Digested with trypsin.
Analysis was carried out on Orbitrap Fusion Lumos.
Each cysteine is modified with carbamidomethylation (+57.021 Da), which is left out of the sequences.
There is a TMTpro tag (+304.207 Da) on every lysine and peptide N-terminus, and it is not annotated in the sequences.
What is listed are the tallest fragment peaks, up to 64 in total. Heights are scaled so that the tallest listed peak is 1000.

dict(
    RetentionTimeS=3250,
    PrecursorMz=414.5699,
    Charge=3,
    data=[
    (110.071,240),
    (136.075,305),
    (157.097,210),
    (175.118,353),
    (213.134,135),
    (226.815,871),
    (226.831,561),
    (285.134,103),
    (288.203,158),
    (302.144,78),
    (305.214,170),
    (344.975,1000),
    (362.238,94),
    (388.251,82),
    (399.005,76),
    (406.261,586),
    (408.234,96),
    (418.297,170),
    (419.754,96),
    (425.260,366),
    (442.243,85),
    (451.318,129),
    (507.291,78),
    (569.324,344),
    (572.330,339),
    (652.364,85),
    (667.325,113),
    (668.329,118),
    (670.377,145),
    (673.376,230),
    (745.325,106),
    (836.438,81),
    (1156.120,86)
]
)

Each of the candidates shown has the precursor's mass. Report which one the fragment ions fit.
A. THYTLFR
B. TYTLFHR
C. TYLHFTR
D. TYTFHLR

Option D. The b and y ions that match come to 3 for A, 7 for B, 5 for C and 10 for D.

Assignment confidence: 99%
Fragment assignments:
mz,ion
110.071,imm(H)
136.075,imm(Y)
175.118,y1
213.134,y3²⁺
285.134,internal FH
288.203,y2
305.214,cleaved tag
406.261,b1
408.234,y3-NH3
425.260,y3
569.324,b2
572.330,y4
652.364,b3-H2O
670.377,b3
673.376,y5
836.438,y6